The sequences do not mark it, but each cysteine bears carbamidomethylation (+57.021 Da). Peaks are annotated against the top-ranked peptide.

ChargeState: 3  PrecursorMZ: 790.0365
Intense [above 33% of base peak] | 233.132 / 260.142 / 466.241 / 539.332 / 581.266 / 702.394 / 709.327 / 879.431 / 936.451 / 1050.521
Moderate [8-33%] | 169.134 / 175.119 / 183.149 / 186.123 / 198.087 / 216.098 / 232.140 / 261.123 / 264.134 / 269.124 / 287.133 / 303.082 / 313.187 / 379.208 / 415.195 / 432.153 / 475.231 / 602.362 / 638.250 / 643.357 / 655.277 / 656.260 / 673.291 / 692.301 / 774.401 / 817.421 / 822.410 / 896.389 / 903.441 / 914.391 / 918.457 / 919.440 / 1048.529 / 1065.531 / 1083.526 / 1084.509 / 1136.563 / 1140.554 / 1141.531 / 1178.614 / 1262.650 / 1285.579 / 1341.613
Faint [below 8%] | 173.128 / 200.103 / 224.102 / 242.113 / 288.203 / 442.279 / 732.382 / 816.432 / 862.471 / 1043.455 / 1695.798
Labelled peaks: y1 175.119, b3-H2O 198.087, internal AQ 200.103, b3 216.098, internal PGS-H2O 224.102, y2 232.140, internal PGS 242.113, b4-H2O 269.124, b4 287.133, y3 379.208, b5 415.195, y4 466.241, y5 581.266, b8-H2O 655.277, b8-NH3 656.260, b8 673.291, y6-NH3 692.301, y6 709.327, y7 822.410, y8 879.431, b11-H2O 896.389, b11 914.391, y9-NH3 919.440, y9 936.451, y10 1083.526, b13 1084.509, y11 1140.554, b14 1141.531, b16 1285.579, y14 1341.613, y18 1695.798
Putative peptide: AGSAQSGNPGSLGGSGFGGIQDSFGR
ID confidence: secure
Other candidates: none close
Mods: none; Elemental formula: C98H150N32O37; Calculated mass: 2367.0840 Da; Precursor error: +1.6 ppm; Explained intensity: 51%; Cleavages seen: 19 of 25; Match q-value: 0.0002; Measured neutral mass: 2367.088 Da

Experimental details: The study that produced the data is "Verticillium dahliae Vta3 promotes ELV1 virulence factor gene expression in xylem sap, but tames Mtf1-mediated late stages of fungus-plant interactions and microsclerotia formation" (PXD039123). Source organism: Verticillium dahliae JR2. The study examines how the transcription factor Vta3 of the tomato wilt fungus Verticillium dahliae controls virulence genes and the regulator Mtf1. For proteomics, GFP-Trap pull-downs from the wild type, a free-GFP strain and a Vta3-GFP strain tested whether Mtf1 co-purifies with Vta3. Sample conditions: strain: JR2; material: mycelium; medium: potato dextrose medium; time: 5 days growth; extract: GFP-Trap pull-down eluate. Digested with trypsin. Acquisition instrument: Q Exactive HF. Fragment m/z values are singly charged equivalents where a charge could be assigned, and as recorded otherwise.